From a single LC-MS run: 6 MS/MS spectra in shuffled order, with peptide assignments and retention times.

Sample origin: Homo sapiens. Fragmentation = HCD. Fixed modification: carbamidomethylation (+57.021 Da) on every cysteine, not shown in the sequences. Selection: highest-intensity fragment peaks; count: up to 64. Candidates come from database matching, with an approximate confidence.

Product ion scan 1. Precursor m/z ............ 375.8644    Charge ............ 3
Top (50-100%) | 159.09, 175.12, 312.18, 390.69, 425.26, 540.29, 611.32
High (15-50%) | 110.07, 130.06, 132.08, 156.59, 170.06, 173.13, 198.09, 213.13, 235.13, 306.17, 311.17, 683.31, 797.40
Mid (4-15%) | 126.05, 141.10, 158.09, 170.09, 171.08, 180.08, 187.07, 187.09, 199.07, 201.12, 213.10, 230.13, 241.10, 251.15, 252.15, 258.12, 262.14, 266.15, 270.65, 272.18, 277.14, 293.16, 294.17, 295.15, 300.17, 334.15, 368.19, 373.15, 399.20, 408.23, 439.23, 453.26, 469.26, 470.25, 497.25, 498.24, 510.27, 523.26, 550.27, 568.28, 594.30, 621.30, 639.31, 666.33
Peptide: QSLWADIHR
Estimated probability: 99%
Fragment assignments:
ion	m/z
immonium H	110.07
y2 2+	156.59
y1-NH3	158.09
immonium W	159.09
internal SL-CO	173.13
y1	175.12
internal AD	187.07
b2-H2O	198.09
b2-NH3	199.07
internal SL	201.12
y3 2+	213.13
internal WA-CO	230.13
internal IH	251.15
internal WA	258.12
y4-NH3 2+	262.14
y4 2+	270.65
internal LW-CO	272.18
y2-H2O	294.17
y2-NH3	295.15
internal LW	300.17
y5 2+	306.17
b3-H2O	311.17
y2	312.18
internal WAD	373.15
y6-NH3 2+	390.69
y6 2+	399.20
y3-NH3	408.23
y3	425.26
b4-H2O	497.25
b4-NH3	498.24
y4-NH3	523.26
y4	540.29
b5-H2O	568.28
y5-NH3	594.30
y5	611.32
b6-H2O	683.31
y6	797.40
Eluted at 36.2 min

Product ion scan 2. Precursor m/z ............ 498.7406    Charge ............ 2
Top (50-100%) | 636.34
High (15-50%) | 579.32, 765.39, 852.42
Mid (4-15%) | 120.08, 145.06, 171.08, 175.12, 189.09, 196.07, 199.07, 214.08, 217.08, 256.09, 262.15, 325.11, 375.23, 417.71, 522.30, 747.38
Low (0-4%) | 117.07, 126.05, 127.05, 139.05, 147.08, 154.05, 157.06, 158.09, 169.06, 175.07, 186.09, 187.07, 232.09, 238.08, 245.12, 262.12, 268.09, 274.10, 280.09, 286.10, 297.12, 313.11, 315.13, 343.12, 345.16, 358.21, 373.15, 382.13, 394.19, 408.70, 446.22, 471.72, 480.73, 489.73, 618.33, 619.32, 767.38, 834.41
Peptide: GSSEGGFLSR
Estimated probability: 99%
Fragment assignments:
ion	m/z
a2	117.07
immonium F	120.08
b2-H2O	127.05
b2	145.06
internal SS-CO	147.08
internal SS-H2O	157.06
y1-NH3	158.09
internal EG-H2O	169.06
internal SS	175.07
y1	175.12
internal EG	187.07
internal SE-CO	189.09
internal SE-H2O	199.07
b3-H2O	214.08
internal SE	217.08
b3	232.09
y2-NH3	245.12
internal SEG-H2O	256.09
internal GGF	262.12
y2	262.15
internal SEG	274.10
b4-H2O	343.12
y3-NH3	358.21
y3	375.23
y8-H2O 2+	417.71
prec-H2O 2+	489.73
y4	522.30
y5	579.32
y6-H2O	618.33
y6-NH3	619.32
y6	636.34
y7-H2O	747.38
y7	765.39
y8-H2O	834.41
y8	852.42
Eluted at 31.2 min

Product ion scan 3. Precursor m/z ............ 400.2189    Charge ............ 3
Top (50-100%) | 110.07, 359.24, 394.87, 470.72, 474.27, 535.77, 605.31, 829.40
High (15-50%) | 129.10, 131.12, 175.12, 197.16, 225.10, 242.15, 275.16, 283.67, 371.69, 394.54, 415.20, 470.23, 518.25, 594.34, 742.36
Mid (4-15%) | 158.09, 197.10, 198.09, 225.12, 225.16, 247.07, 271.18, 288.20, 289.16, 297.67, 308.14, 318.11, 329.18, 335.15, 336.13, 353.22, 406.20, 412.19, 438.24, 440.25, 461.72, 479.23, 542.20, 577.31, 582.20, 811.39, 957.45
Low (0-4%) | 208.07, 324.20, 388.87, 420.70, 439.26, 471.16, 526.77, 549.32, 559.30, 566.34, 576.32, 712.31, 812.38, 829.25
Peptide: KLQSHMDALR
Estimated probability: 90%
Fragment assignments:
ion	m/z
immonium H	110.07
y1-NH3	158.09
y1	175.12
internal SH-CO	197.10
internal SH	225.10
b2-NH3	225.16
internal LQ	242.15
internal MD	247.07
y2-NH3	271.18
y2	288.20
b5-NH3 2+	289.16
b5 2+	297.67
internal MDA	318.11
internal LQS	329.18
b3-NH3	353.22
y3	359.24
y6 2+	371.69
prec-NH3 3+	394.54
prec-NH3 3+ 13C	394.87
y7-H2O 2+	406.20
b7-NH3 2+	412.19
y7 2+	415.20
b7 2+	420.70
b4-H2O	439.26
b4-NH3	440.25
y8-H2O 2+	470.23
y8-NH3 2+	470.72
internal SHMD	471.16
y4	474.27
y8 2+	479.23
y9-H2O 2+	526.77
y9 2+	535.77
a5	566.34
b5-H2O	576.32
b5-NH3	577.31
b5	594.34
y5	605.31
y6	742.36
y7-H2O	811.39
y7	829.40
y8	957.45
Eluted at 27.2 min

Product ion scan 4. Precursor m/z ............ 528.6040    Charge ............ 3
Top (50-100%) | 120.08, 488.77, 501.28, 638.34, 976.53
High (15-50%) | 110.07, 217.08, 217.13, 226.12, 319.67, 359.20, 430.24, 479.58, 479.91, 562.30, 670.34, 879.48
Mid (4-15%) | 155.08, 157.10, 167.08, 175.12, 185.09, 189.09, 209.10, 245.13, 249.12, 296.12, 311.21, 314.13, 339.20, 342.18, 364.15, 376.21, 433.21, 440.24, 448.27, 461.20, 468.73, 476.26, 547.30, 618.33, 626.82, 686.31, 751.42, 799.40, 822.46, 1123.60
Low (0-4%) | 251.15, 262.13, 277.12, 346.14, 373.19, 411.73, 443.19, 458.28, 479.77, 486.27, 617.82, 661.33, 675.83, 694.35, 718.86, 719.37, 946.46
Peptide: FPSEFPGALHAAPSR
Estimated probability: 99%
Fragment assignments:
ion	m/z
immonium H	110.07
immonium F	120.08
internal PG	155.08
internal PS-CO	157.10
internal PS-H2O	167.08
y1	175.12
internal PS	185.09
internal SE-CO	189.09
internal HA	209.10
internal SE	217.08
a2	217.13
internal PGA	226.12
b2	245.13
internal EF-CO	249.12
internal LH	251.15
internal EF	277.12
internal PSE-H2O	296.12
internal PSE	314.13
y6 2+	319.67
internal PGAL	339.20
y3-NH3	342.18
internal SEF-H2O	346.14
y3	359.20
internal SEF	364.15
internal FPGA	373.19
y7 2+	376.21
y8 2+	411.73
y4	430.24
a4	433.21
y9 2+	440.24
b4-H2O	443.19
b4	461.20
internal PGALH	476.26
y14 3+	479.58
y10-H2O 2+	479.77
y14 3+ 13C	479.91
y10 2+	488.77
y5	501.28
internal PGALHA	547.30
y11 2+	562.30
y12-H2O 2+	617.82
y12 2+	626.82
y6	638.34
y13-H2O 2+	661.33
y13 2+	670.34
y14 2+	718.86
y14 2+ 13C	719.37
y7	751.42
y8	822.46
y9	879.48
b9	946.46
y10	976.53
y11	1123.60
Eluted at 37.5 min

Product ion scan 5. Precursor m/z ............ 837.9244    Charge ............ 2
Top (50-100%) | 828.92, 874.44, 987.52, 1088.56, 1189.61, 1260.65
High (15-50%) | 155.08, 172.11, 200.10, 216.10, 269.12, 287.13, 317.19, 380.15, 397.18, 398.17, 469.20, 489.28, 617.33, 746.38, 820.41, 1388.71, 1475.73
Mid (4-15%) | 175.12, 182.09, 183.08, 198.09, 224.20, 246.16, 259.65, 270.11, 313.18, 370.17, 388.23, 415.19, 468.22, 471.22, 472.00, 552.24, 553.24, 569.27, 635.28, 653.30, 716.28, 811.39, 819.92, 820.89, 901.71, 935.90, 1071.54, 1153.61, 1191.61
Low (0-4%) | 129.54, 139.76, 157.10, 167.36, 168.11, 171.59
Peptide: QASQATTLQEQTAAAR
Estimated probability: 99%
Fragment assignments:
ion	m/z
a2	172.11
y1	175.12
b2-H2O	182.09
b2-NH3	183.08
internal SQ-H2O	198.09
b2	200.10
internal SQ	216.10
y2	246.16
b3-H2O	269.12
b3-NH3	270.11
b3	287.13
y3	317.19
y4	388.23
b4-H2O	397.18
b4-NH3	398.17
b4	415.19
b5-H2O	468.22
b5-NH3	469.20
y5	489.28
b6-H2O	569.27
y6	617.33
y7	746.38
prec-H2O 2+	828.92
y8	874.44
y9	987.52
y10-NH3	1071.54
y10	1088.56
y11	1189.61
y12	1260.65
y13	1388.71
y14	1475.73
Eluted at 28.7 min

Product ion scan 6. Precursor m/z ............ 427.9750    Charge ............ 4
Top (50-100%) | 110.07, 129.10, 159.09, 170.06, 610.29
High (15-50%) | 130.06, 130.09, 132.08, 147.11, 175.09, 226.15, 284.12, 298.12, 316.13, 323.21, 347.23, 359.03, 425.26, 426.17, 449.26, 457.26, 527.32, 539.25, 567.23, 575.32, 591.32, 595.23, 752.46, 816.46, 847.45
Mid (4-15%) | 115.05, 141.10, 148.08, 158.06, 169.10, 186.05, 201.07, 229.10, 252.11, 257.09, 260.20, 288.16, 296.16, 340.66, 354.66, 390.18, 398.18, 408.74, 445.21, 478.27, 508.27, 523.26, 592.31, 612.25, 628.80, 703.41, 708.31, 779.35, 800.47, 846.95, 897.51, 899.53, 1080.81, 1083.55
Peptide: WSSNHLAPPKPM(ox)SLK
Estimated probability: 98%
Fragment assignments:
ion	m/z
immonium H	110.07
y1-H2O	129.10
y1-NH3	130.09
y1	147.11
immonium W	159.09
y2	260.20
y5 2+	296.16
b5-NH3 2+	298.12
internal PPK	323.21
y3	347.23
b7-NH3 2+	390.18
y7 2+	408.74
y8-CH4SO 2+	425.26
internal SSNH	426.17
internal PM(ox)SL	445.21
y8 2+	457.26
y14 3+	508.27
y5-CH4SO	527.32
y5	591.32
b5-NH3	595.23
b5	612.25
b6-NH3	708.31
y7-CH4SO	752.46
b7-NH3	779.35
y7	816.46
Eluted at 33.8 min